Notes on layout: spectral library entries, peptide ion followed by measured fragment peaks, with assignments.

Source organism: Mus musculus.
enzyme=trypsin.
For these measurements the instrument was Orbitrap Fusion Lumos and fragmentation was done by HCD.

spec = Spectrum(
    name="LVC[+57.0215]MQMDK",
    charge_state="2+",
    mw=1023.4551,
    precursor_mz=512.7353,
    mass_to_charge=np.array([120.080,129.066,129.102,130.086,133.043,136.076,141.103,143.118,147.076,147.113,155.081,158.093,159.091,171.113,173.092,175.119,183.076,185.165,186.125,187.073,191.118,195.078,199.180,201.087,204.134,209.101,212.104,213.160,216.087,240.098,244.167,245.078,251.150,254.150,260.108,262.140,264.084,271.177,282.145,286.662,288.204,292.080,300.156,317.219,322.186,352.161,355.127,356.125,359.241,360.238,363.198,373.192,381.191,393.180,409.182,413.216,420.138,439.214,451.232,454.277,475.261,480.254,494.270,503.231,504.225,508.251,521.239,522.289,523.305,525.314,527.269,567.245,572.316,577.330,579.327,621.340,633.325,634.337,651.344,652.312,654.354,666.314,670.371,690.336,707.401,725.392,758.393,766.370,767.375,779.391,795.292,797.373,798.384,802.396,812.308,824.452,838.467,871.474,878.407,911.392]),
    h=np.array([344,320,854,231,166,431,82,117,101,432,165,95,264,93,306,509,121,940,94,84,83,77,178,400,131,70,96,147,105,243,79,161,97,94,144,189,120,90,148,68,132,151,78,139,84,126,124,81,293,389,75,78,98,245,201,69,425,77,117,152,96,94,104,98,165,132,158,345,321,229,70,131,344,246,192,72,68,149,120,406,241,154,152,103,119,561,125,195,576,127,98,142,181,111,1000,198,102,124,159,287]),
    ann=["","","y1-H2O","y1-NH3","imm(C(cam))","","","","","y1","","","","","","","","a2","","","","","","","","","","b2","","","","","","","","y2","","","","","","","","","","","","","","","","b3","","y3","","","int(C[+57.0215]MQ)","","","","","","","y4-H2O","b4","","y4","","","","","","","","","","","","","","","","","","","","","","","","y6-NH3","","","","y6","","","","",""]
)
Match confidence: almost certain, 99%